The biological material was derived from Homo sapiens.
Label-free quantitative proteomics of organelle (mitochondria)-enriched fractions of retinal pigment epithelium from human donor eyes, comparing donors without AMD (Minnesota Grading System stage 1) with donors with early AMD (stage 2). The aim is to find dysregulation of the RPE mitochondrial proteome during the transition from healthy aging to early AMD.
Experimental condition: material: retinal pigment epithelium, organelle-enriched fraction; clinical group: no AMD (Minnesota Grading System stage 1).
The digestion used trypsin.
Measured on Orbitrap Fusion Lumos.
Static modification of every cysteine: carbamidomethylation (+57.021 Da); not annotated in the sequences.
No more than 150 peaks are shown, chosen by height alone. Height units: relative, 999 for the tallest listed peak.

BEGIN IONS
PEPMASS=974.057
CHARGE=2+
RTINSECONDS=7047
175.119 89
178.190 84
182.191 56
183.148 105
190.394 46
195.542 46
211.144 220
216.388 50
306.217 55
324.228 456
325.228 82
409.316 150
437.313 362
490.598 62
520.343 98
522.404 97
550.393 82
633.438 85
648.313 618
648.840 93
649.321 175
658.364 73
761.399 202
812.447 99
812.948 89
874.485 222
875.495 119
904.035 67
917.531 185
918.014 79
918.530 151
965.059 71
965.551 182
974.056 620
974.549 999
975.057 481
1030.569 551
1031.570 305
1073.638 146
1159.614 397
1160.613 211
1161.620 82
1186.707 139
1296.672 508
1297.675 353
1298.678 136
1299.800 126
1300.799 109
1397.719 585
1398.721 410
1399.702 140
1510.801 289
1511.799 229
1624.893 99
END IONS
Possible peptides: {"LPLLLTHEGVLLPGSTMR": 0.99}
Formula: C88H151N23O24S
Theoretical neutral mass: 1946.1023 Da
Explained intensity: 89%
Cleavages seen: 11 of 17
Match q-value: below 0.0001
From protein: Lon protease homolog 2, peroxisomal (LONP2, Q86WA8)
Location: 13-30
Residues whose order the peaks leave open: L1-P2, G9-V10, P13-M17
Fragment matches: 175.119 = y1 | 183.148 = a2 | 211.144 = b2 | 306.217 = b3-18 | 324.228 = b3 | 325.228 = b3 13C | 409.316 = a4 | 437.313 = b4 | 522.404 = a5 | 550.393 = b5 | 633.438 = b6-18 | 648.313 = y6 | 648.840 = y12^2+ | 649.321 = y6 13C | 761.399 = y7 | 812.447 = y15^2+ | 812.948 = y15^2+ 13C | 874.485 = y8 | 875.495 = y8 13C | 965.059 = parent-18^2+ | 965.551 = parent-17^2+ | 974.056 = parent^2+ | 974.549 = parent^2+ 13C | 975.057 = parent^2+ 13C2 | 1030.569 = y10 | 1031.570 = y10 13C | 1073.638 = b10 | 1159.614 = y11 | 1160.613 = y11 13C | 1161.620 = y11 13C2 | 1186.707 = b11 | 1296.672 = y12 | 1297.675 = y12 13C | 1298.678 = y12 13C2 | 1299.800 = b12 | 1300.799 = b12 13C | 1397.719 = y13 | 1398.721 = y13 13C | 1510.801 = y14 | 1511.799 = y14 13C